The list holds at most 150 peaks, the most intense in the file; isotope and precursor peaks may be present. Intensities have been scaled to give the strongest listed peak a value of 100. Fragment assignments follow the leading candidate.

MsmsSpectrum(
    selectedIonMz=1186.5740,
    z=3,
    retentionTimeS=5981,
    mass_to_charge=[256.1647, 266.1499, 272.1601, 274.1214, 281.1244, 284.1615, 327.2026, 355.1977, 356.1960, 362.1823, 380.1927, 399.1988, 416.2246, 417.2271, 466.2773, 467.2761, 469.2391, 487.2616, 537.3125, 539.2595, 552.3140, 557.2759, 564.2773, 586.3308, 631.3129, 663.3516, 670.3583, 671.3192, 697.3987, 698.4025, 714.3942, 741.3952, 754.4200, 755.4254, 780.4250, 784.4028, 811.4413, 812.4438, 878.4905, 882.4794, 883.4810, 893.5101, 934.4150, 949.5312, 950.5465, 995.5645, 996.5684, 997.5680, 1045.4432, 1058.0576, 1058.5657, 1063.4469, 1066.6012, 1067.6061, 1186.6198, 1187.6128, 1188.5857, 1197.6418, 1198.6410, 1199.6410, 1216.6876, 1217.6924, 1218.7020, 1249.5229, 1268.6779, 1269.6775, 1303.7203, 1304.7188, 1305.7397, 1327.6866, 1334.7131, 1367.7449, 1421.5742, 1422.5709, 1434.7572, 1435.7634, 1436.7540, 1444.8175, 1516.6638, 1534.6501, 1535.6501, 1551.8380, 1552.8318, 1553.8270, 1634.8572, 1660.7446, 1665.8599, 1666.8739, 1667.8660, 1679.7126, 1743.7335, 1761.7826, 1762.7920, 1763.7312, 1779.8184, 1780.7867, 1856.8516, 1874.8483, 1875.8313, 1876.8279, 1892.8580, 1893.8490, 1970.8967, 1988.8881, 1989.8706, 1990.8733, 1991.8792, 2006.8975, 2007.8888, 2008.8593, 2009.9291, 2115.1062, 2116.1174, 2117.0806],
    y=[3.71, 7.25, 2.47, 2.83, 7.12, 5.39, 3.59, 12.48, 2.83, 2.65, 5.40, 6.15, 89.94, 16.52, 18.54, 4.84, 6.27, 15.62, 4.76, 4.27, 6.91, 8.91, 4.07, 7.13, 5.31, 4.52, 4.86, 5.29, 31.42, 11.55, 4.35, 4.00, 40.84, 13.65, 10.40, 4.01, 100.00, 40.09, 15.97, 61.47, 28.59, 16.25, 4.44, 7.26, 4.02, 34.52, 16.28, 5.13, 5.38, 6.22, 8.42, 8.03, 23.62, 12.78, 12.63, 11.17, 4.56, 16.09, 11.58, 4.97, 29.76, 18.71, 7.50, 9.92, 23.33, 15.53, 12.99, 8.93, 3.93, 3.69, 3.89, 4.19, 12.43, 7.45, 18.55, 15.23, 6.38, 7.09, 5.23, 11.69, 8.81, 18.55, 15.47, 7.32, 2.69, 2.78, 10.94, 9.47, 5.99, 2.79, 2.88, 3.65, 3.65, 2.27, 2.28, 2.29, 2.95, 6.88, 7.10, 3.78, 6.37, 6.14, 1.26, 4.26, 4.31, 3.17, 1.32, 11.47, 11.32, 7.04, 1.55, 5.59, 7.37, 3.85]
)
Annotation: y4+ 416.2246, y5+ +A 487.2616, y7+ +PL 697.3987, y8+ +G 754.4200, y9+ +G 811.4413, y10+ +A 882.4794, y11+ +I 995.5645, y12+ +A 1066.6012, y13+ +M 1197.6418, y14+ +A 1268.6779, y15+ +V 1367.7449, y17+ +PS 1551.8380, y18+ +N 1665.8599, b3+ +LAS 272.1601, b6+ +MLD 631.3129, b9+ +SDT 934.4150, b12+ +EGE 1249.5229, b14+ +GD 1421.5742, b15+ +I 1534.6501, b19+ 1892.8580, b20+ +N 2006.8975, y4-NH3+ 399.1988, b10-H2O+ 1045.4432, b20-H2O+ 1988.8881, int. PSV-H2O 266.1499, int. AMA 274.1214, int. PSV 284.1615, int. PSVA 355.1977, int. PSVAMA 557.2759, y4+ isotope 417.2271, y7+ isotope 698.4025, y8+ isotope 755.4254, y9+ isotope 812.4438, y10+ isotope 883.4810, y11+ isotope 996.5684, y11+ 2nd isotope 997.5680, y12+ isotope 1067.6061, y13+ isotope 1198.6410, y13+ 2nd isotope 1199.6410, y14+ isotope 1269.6775, b14+ isotope 1422.5709, b15+ isotope 1535.6501, y17+ isotope 1552.8318, y17+ 2nd isotope 1553.8270, y18+ isotope 1666.8739, y18+ 2nd isotope 1667.8660, b19+ isotope 1893.8490, b20+ isotope 2007.8888
Plausible peptides:
1. LASMLDSDTEGEGDIGSTINPSVAMAIAGGPLAPGSR	99%
Mods: none
Chemical formula: C148H245N41O56S2
Calculated mass: 3556.7025 Da
Backbone bonds with an ion: 19 of 36
Protein's organism: Mus musculus
Stretches of unproven order: L1-S3, M4-D6, S7-T9, E10-E12, G13-D14, G16-I19, P21-S22, P31-L32, P34-R37
Likely interfering peptide: AIALGEGPALPAGVQVPTGPQTVMSPGLAPMLAPPPR (3+), giving b3+ 256.1647, y4+ 466.2773, y5+ 537.3125, b9+ 780.4250, y8+ 878.4905, b10+ 893.5101, y9+ 949.5312, y12+ 1216.6876, b14+ 1217.6924, y13+ 1303.7203, y14+ 1434.7572, b16+ 1444.8175, y21+ 2115.1062

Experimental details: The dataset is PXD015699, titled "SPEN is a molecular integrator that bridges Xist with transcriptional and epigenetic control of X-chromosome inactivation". The sample was taken from Mus musculus. The study asks how the Xist-binding protein SPEN mediates gene silencing during X-chromosome loss of activity in mouse embryos and embryonic stem cells. Proteomics after GFP-trap pull-down from nuclear extracts was used to identify protein partners of SPEN's SPOC domain. The sample: material: nuclear extract; extract: GFP-trap immunoprecipitate. Protease: trypsin. MS2 spectra: HCD, acquired on Q Exactive HF-X.